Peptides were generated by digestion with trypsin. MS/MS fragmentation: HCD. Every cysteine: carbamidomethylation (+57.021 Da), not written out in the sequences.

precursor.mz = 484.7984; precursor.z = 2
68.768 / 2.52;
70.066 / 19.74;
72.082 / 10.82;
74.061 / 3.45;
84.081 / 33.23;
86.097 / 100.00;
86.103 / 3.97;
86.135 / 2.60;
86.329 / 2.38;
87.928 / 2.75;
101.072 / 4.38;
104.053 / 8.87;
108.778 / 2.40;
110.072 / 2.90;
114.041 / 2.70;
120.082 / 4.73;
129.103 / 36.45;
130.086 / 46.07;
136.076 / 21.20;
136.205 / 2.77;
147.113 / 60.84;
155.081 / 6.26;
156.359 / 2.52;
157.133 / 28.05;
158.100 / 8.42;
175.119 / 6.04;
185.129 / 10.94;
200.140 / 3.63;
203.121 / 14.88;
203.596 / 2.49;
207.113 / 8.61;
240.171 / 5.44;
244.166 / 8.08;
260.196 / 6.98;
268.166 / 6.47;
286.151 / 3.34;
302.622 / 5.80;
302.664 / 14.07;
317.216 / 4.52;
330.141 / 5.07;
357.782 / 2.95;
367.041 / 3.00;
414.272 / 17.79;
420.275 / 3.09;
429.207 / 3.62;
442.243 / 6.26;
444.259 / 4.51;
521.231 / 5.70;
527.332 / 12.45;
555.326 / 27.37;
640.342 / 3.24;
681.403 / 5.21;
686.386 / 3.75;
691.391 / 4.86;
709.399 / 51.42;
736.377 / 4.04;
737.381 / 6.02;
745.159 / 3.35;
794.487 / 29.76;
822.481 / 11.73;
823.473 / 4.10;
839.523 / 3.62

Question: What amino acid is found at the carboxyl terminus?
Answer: Lysine (K).

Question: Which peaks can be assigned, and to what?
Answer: 86.097: imm L/I; 147.113: y1; 709.399: b7; 130.086: y1-NH3; 129.103: y1-H2O; 84.081: imm K-NH3; 794.487: a8; 555.326: b5; 70.066: imm P; 414.272: y4; 527.332: a5; 822.481: b8; 72.082: imm V; 260.196: y2; 268.166: int(LPG); 155.081: int(PG); 442.243: b4; 681.403: a7; 691.391: b7-H2O; 317.216: y3; 286.151: b2; 420.275: y8(2+)

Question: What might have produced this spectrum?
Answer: ERGVLPGIK (99%)

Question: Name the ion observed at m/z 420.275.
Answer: m/z 420.275, ion y8(2+), the last 8 residues (RGVLPGIK), charge 2+.

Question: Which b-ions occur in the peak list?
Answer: b2, b4, b5, b7 and b8.